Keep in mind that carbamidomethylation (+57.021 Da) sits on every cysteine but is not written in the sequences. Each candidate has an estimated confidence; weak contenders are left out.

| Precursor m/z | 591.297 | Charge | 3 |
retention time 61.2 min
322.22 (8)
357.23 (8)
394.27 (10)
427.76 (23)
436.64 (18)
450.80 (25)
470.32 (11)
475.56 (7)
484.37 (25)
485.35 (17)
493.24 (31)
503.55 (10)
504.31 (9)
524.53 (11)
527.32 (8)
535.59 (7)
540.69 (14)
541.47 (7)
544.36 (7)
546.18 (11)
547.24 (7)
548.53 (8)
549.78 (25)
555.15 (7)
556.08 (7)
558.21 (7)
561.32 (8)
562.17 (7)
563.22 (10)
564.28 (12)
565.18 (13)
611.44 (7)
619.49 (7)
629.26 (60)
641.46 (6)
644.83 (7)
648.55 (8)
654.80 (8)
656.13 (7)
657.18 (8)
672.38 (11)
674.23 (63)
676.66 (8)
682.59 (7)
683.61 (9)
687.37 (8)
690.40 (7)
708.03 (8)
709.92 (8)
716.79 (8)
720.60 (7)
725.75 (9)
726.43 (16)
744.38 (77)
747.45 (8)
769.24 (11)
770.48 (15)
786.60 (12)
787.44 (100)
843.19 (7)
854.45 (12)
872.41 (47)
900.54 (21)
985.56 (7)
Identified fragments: y2+ 322.22, y5+ 629.26, y6+ 744.38, y7+ 872.41, y7++ 436.64, y8+ 985.56, y8++ 493.24, y9++ 549.78, b5+ 561.32, b6+ 674.23, b7+ 787.44, b7++ 394.27, b8+ 900.54, b8++ 450.80, y7-H2O+ 854.45, y7-H2O++ 427.76, y13-H2O++ 747.45
Putative IDs: {"M(ox)IDQGLILQDGSYFR": "very strong"}
Modified residues: oxidation on M1
Chemical formula: C78H122N20O25S
Neutral mass: 1770.869 Da
Order taken from the database: M1-G5, G11-Y13, F14-R15

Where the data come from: Species in the dataset: Mus musculus and Rattus norvegicus. Sample conditions: material: brain membrane fraction; treatment: affinity purification with anti-CAC1E; method: Orbitrap Elite, CID top10. Proteolysis: trypsin. Precursors were fragmented using CID. Fragment m/z values are accurate only to about 0.5.